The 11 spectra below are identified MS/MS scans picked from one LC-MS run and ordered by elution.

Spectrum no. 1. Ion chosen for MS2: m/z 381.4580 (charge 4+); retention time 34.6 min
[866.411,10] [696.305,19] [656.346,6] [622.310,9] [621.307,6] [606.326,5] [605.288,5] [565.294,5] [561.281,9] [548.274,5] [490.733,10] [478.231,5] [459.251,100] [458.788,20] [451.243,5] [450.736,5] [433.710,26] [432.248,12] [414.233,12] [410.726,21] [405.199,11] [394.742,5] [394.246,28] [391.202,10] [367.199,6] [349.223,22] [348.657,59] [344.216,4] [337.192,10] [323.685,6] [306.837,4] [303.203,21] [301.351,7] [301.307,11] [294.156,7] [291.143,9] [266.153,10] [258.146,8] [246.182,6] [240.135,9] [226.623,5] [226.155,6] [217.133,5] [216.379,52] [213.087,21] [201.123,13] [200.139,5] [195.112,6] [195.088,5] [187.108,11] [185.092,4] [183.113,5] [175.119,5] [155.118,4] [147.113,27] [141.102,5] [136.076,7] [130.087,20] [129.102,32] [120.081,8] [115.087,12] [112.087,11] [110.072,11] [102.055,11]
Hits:
#1 KPPAPDPFARSSPR, 0.90
Identified fragments:
ion	m/z
imm(R-NH3)	112.09
imm(F)	120.08
y1	175.12
b2	226.16
y6++	337.19
b4	394.25
y7++	410.73
y8-NH3++	450.74
y8++	459.25
int(PPAPD)	478.23
y10++	565.29
b6	606.33
y6-NH3	656.35

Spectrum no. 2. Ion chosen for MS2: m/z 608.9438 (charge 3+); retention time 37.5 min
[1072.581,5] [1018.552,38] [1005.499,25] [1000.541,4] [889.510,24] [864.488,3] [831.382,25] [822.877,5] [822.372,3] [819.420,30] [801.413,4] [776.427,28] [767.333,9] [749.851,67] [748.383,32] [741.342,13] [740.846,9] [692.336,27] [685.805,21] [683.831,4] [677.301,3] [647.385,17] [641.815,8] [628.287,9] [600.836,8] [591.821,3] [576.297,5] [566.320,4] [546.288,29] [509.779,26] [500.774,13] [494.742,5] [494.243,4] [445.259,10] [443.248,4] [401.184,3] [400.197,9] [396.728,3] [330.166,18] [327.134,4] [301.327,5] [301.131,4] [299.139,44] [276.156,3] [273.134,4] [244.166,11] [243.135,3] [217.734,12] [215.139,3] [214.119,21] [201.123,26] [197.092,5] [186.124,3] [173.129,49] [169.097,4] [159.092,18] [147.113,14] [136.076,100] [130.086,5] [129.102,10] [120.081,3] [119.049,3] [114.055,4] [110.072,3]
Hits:
#1 YYDTMTEEGRFREK, 0.99
Identified fragments:
ion	m/z
imm(F)	120.08
y1-H2O	129.10
y1-NH3	130.09
imm(Y)	136.08
y1	147.11
y2	276.16
a2	299.14
b2	327.13
y6++	396.73
y9++	576.30
y10++	641.82
y11-NH3++	683.83
y11++	692.34
y12-H2O++	740.85
y12-NH3++	741.34
y12++	749.85
y13-H2O++	822.37
y13-NH3++	822.88
y13++	831.38
Another precursor seems to contribute: SIELESVRGTK [z=2] - b2 201.12, b3 330.17, b4 443.25, y6 647.39, y7 776.43, y8 889.51, y9 1018.55

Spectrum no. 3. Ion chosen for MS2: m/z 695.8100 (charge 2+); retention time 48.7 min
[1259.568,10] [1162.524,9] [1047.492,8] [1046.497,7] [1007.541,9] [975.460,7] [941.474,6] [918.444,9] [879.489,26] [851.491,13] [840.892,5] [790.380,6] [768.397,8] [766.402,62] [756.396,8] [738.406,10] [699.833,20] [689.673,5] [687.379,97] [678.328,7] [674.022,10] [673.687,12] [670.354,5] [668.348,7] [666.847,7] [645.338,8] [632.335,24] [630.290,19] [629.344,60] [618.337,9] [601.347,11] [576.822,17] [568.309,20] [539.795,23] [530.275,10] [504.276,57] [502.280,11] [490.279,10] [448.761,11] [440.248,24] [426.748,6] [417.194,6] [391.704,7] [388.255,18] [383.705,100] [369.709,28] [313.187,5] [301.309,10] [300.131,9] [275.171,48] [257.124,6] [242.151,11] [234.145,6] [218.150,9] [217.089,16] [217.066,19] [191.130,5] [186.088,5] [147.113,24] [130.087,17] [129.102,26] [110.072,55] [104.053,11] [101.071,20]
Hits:
#1 MPDESFRMYSK, 0.90
Identified fragments:
ion	m/z
imm(M)	104.05
y1-H2O	129.10
y1-NH3	130.09
y1	147.11
y2	234.15
y10++	630.29
y7	918.44
y8	1047.49
y9	1162.52
y10	1259.57

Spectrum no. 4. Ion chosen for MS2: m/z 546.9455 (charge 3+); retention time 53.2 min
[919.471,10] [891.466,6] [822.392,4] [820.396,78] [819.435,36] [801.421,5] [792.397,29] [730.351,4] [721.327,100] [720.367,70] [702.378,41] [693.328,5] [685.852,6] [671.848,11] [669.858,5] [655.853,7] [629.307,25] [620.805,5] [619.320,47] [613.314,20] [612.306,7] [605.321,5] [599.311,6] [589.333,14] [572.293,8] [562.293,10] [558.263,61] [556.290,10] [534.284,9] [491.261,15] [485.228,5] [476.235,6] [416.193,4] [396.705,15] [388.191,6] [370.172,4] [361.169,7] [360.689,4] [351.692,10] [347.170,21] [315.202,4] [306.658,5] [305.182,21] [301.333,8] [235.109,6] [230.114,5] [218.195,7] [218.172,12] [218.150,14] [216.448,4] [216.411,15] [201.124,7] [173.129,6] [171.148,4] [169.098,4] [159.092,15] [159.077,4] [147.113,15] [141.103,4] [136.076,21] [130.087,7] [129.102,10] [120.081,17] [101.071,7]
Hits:
#1 AGRSADYVVTGAWSAK, 0.99
Identified fragments:
ion	m/z
a2	101.07
y1-H2O	129.10
y1-NH3	130.09
imm(Y)	136.08
y1	147.11
int(SA)	159.08
imm(W)	159.09
y2-NH3	201.12
y2	218.15
int(TGA)	230.11
y3	305.18
y7++	360.69
b7++	361.17
int(TGAW)	416.19
y4	491.26
b6	558.26
y5	562.29
y6	619.32
a7	693.33
y7	720.37
b7	721.33
a8	792.40
y8-H2O	801.42
y8	819.44
b8	820.40
a9	891.47
b9	919.47

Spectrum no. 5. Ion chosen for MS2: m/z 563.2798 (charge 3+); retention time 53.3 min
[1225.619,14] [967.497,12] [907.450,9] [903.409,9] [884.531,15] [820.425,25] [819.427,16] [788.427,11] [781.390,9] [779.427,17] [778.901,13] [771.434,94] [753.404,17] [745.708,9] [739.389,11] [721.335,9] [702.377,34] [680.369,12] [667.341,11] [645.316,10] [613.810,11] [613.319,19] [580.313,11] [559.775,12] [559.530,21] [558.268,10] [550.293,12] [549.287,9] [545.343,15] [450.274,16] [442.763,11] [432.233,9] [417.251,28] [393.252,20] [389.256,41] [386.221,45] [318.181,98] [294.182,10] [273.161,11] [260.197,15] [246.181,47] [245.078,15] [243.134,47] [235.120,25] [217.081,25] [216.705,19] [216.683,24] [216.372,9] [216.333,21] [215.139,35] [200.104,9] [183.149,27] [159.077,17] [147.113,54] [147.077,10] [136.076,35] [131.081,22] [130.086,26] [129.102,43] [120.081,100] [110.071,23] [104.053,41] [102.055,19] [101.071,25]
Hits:
#1 MPPHPLAYNSTANFK, 0.99
Identified fragments:
ion	m/z
imm(M)	104.05
imm(H)	110.07
imm(F)	120.08
y1-H2O	129.10
y1-NH3	130.09
imm(Y)	136.08
y1	147.11
y2	294.18
y5	580.31
y11++	613.32
y6	667.34
y14++	778.90
y7	781.39
b8	907.45
y11	1225.62

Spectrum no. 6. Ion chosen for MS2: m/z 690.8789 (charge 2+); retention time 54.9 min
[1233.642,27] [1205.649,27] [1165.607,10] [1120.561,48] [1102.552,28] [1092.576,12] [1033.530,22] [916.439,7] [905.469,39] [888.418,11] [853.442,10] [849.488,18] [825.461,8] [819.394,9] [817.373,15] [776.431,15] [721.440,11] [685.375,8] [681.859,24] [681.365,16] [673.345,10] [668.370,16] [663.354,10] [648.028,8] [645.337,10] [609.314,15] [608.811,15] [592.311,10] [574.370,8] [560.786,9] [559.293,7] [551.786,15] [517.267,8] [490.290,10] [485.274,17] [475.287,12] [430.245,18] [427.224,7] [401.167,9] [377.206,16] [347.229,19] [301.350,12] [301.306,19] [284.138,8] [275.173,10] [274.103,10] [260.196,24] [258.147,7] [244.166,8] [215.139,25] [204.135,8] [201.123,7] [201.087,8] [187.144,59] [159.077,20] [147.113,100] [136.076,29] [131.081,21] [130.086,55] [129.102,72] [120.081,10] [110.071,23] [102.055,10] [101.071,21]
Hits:
#1 TIYRELEQSIK isolated at M+1, 0.85
Identified fragments:
ion	m/z
imm(Q)	101.07
imm(E)	102.06
y1-H2O	129.10
y1-NH3	130.09
imm(Y)	136.08
y1	147.11
a2	187.14
int(SI)	201.12
b2	215.14
y2	260.20
y3	347.23
y4	475.29
b8++	517.27
b9-H2O++	551.79
b9++	560.79
b10-NH3++	608.81
b10-NH3++ M+1	609.31
b5-H2O	645.34
b5	663.35
precursor-H2O++	681.37
precursor-NH3++	681.86
b6	776.43
b7	905.47
b8	1033.53
b9-H2O	1102.55
b9	1120.56
y9	1165.61
a10	1205.65
b10	1233.64

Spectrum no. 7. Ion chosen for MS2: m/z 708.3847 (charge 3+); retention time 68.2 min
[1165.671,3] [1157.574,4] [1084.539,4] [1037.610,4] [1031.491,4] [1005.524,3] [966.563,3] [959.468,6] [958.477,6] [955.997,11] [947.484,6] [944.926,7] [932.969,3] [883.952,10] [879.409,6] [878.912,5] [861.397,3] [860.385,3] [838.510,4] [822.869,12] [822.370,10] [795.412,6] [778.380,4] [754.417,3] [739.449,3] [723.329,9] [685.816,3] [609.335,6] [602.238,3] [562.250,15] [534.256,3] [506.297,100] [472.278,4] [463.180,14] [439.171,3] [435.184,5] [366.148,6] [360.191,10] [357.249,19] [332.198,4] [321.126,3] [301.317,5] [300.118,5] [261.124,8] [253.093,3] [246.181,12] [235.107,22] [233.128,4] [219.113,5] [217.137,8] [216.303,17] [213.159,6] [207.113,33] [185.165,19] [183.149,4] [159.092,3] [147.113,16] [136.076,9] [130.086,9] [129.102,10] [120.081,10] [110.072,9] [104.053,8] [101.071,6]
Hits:
#1 LVQERLVQAQYWHDPIK, 0.99
Identified fragments:
ion	m/z
imm(Q)	101.07
imm(H)	110.07
y1-H2O	129.10
y1-NH3	130.09
imm(Y)	136.08
y1	147.11
imm(W)	159.09
a2	185.17
b2	213.16
y3	357.25
int(WHD)	439.17
y4	472.28
int(YWHD)	602.24
y5	609.34
b6	739.45
y6-NH3	778.38
y6	795.41
b7	838.51
b14++	883.95
y15-NH3++	947.48
y15++	956.00
y7	958.48
b8	966.56
y16++	1005.52
b9	1037.61
y9	1157.57
b10	1165.67

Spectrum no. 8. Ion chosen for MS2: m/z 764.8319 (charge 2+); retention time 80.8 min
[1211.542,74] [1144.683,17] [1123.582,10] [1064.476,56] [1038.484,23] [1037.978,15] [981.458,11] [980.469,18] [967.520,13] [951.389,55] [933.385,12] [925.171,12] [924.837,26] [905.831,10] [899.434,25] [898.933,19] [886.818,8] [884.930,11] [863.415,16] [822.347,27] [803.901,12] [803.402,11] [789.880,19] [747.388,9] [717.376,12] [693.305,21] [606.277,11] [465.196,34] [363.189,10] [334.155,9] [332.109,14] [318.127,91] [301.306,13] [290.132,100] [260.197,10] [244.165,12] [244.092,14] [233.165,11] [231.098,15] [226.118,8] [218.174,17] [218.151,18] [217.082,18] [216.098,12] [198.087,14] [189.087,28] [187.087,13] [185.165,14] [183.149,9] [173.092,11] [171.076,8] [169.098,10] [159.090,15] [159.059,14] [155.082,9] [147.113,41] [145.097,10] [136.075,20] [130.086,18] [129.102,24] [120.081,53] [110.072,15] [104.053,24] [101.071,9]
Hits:
#1 MWFLEESNESEK, 0.99
Identified fragments:
ion	m/z
imm(M)	104.05
imm(F)	120.08
y1-H2O	129.10
y1-NH3	130.09
y1	147.11
imm(W)	159.09
int(ES-CO)	189.09
int(NE-CO)	216.10
int(ES)	217.08
int(NE)	244.09
a2	290.13
b2	318.13
int(WF)	334.16
y3	363.19
b3	465.20
y5	606.28
y6	693.31
y7	822.35
y8-H2O	933.39
y8	951.39
y9	1064.48
y10	1211.54

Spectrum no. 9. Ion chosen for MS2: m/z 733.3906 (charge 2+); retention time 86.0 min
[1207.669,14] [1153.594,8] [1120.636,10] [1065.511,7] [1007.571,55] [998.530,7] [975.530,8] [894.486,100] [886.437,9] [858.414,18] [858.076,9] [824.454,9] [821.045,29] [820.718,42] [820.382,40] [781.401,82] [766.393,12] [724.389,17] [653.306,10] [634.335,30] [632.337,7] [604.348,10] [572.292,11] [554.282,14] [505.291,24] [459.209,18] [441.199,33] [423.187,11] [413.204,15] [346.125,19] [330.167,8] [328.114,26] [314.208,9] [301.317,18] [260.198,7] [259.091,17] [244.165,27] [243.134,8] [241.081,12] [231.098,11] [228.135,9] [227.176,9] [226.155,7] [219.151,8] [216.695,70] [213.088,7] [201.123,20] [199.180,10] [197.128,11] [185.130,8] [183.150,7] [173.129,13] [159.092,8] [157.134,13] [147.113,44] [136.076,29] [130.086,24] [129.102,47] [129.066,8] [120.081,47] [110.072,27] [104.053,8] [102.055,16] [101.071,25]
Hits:
#1 EESLLLFEAMRK, 0.99
Identified fragments:
ion	m/z
a1	102.06
imm(M)	104.05
imm(F)	120.08
y1-H2O	129.10
y1-NH3	130.09
y1	147.11
int(SL-CO)	173.13
int(LL-CO)	199.18
int(SL)	201.12
int(LL)	227.18
a2	231.10
b2-H2O	241.08
b2	259.09
int(SLL)	314.21
b3-H2O	328.11
int(ESL)	330.17
b3	346.13
b4-H2O	441.20
b4	459.21
y4	505.29
b5-H2O	554.28
b5	572.29
y10++	604.35
y5	634.34
precursor-H2O++	724.39
y6	781.40
y7	894.49
y8	1007.57

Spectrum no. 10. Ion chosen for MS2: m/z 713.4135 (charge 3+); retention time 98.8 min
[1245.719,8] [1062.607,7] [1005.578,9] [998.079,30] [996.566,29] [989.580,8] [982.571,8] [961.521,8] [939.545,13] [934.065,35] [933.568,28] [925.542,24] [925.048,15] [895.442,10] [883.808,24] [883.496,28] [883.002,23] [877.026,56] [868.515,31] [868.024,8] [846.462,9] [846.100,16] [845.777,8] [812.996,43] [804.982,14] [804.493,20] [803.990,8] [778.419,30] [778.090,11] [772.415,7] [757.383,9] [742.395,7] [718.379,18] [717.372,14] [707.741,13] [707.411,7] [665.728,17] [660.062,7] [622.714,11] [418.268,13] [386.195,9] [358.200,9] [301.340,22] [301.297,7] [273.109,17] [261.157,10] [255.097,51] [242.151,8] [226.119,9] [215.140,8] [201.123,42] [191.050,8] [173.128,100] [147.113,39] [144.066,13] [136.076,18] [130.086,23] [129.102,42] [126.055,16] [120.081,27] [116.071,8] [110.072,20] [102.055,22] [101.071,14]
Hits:
#1 (+42.01)-TELQSALLLRRQLAELNK, 0.90
Identified fragments:
ion	m/z
imm(Q)	101.07
imm(E)	102.06
a1	116.07
y1-H2O	129.10
y1-NH3	130.09
b1	144.07
y1	147.11
int(LQ)	242.15
b2-H2O	255.10
y2	261.16
b2	273.11
a3	358.20
b3	386.20
y16+++	622.71
y17+++	665.73
precursor-H2O+++	707.41
precursor-NH3+++	707.74
y14-H2O++	803.99
y14++	813.00
y15-H2O++	868.02
y15-NH3++	868.52
y15++	877.03
b15++	883.00
b15++ M+1	883.50
y16-NH3++	925.05
y16-NH3++ M+1	925.54
y16++	933.57
y16++ M+1	934.07
b16++	939.55
y17-NH3++	989.58
b17++	996.57

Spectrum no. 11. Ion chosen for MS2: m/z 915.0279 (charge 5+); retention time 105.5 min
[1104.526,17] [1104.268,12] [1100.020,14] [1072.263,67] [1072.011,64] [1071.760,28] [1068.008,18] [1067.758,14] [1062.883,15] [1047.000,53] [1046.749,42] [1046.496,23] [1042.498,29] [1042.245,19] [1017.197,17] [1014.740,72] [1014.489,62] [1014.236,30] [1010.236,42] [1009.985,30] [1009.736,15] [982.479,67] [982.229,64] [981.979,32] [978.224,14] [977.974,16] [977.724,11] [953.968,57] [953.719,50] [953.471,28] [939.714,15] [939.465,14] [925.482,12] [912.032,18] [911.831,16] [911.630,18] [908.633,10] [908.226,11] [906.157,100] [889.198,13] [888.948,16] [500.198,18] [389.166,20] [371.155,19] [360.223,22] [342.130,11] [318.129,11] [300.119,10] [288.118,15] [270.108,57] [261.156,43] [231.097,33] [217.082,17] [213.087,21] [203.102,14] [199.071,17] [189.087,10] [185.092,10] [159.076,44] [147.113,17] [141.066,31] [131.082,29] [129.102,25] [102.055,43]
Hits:
#1 ASETEENGSDSFMHSMDPQLERQVETIRNLVDSYMAIVNK, 0.90
Identified fragments:
ion	m/z
imm(E)	102.06
y1-H2O	129.10
y2++	131.08
b2-H2O	141.07
y1	147.11
b2	159.08
y2	261.16
b3-H2O	270.11
b3	288.12
int(SET-H2O)	300.12
int(SET)	318.13
y3	360.22
b4-H2O	371.16
b4	389.17
b5-H2O	500.20
y23+++	906.16
precursor-NH3^5	911.63
precursor-NH3^5 M+1	911.83
precursor-NH3^5 M+2	912.03
y8	925.48

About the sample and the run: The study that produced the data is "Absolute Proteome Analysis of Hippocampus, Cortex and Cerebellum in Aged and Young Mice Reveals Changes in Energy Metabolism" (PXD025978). Source species: Mus musculus. Brain regions lysed in SDS; MED FASP digestion with LysC then trypsin without cysteine alkylation; LC-MS/MS on Q Exactive HF; MaxQuant analysis with total protein approach quantification. Experimental condition: strain: C57BL/10J; extract: SDS lysate, MED FASP LysC and trypsin digest. Proteins were subjected to digestion with trypsin. Mass spectrometer: Q Exactive HF. Fragmentation method: HCD.